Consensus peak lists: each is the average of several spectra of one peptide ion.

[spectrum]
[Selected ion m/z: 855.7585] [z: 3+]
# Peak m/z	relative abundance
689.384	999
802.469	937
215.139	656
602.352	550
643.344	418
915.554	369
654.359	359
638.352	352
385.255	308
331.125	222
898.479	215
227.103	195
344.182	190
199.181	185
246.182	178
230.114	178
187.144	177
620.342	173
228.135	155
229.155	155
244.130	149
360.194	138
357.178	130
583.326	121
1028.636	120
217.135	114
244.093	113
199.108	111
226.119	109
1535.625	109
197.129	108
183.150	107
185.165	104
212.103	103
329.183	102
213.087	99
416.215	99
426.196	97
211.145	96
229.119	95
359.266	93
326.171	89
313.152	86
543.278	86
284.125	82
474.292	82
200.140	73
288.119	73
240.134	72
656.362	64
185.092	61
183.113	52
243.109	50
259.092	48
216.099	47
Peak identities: 246.18 [y2], 359.27 [y3], 474.29 [y4], 602.35 [y6], 689.38 [y7], 802.47 [y8], 915.55 [y9], 1028.64 [y10], 215.14 [b2], 229.16 [y2-NH3], 197.13 [b2-H2O], 187.14 [a2], 216.10 [internal SGA], 229.12 [internal DI], 243.11 [internal AGN], 244.09 [internal GAD], 259.09 [internal EE], 288.12 [internal TGE], 329.18 [internal LSGA], 331.13 [internal SGAD], 357.18 [internal GADI]
Suggested sequence: TICAGNVVTGEMCEELILSGADIVK, probability 90%
Molecular formula: C108H185N27O38S3
Matched intensity: 52%
Bonds covered: 9 of 24

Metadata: The sample analysed here came from Escherichia coli. The fragmentation method was HCD.